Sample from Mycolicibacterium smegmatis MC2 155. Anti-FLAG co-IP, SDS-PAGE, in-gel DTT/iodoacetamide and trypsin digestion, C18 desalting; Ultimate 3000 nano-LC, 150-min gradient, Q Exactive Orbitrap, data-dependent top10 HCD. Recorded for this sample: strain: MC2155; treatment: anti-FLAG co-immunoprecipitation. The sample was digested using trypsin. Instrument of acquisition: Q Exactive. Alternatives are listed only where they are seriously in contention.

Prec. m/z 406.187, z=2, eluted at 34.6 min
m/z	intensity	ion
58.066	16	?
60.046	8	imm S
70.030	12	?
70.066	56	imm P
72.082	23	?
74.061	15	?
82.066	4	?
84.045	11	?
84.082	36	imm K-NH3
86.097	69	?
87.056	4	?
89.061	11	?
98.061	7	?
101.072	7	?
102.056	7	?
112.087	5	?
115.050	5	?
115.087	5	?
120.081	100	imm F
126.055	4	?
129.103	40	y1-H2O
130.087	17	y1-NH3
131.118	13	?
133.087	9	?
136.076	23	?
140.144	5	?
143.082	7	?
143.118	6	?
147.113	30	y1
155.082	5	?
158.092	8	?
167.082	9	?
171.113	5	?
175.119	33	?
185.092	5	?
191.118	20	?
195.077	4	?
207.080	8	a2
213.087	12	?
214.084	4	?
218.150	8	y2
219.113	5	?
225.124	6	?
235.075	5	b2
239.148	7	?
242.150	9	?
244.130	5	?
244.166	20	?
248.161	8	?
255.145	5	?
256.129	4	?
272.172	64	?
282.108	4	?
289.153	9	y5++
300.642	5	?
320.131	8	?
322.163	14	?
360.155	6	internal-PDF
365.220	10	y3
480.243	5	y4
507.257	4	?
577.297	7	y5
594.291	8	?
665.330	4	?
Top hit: M(ox)SPDFAK [99%]
PTMs: oxidation on M1; Molecular formula: C35H54N8O12S; Backbone bonds with an ion: 5 of 6; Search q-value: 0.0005; Protein: Cytochrome bc1 complex cytochrome b subunit (MSMEG_4263, A0R052); Protein's organism: Mycolicibacterium smegmatis; Neutral mass: 810.359 Da; Order not fixed by the main ion series: M1-S2